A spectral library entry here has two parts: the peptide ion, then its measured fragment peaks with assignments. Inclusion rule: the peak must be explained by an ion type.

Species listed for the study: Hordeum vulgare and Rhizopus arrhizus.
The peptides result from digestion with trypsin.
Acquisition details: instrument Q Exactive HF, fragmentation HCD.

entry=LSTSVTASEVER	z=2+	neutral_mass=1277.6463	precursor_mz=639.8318
[171.077, 120] "ST-H2O internal"; [173.128, 177] "a2"; [175.119, 155] "y1"; [183.113, 66] "b2-H2O"; [189.086, 94] "ST internal"; [201.123, 239] "b2";
[284.161, 154] "b3-H2O"; [371.192, 169] "b4-H2O"; [403.232, 93] "y3"; [532.273, 88] "y4"; [619.305, 250] "y5"; [690.341, 292] "y6";
[791.387, 999] "y7"; [890.448, 269] "y8"; [977.478, 285] "y9"; [1078.543, 125] "y10"
Estimated probability: 0.99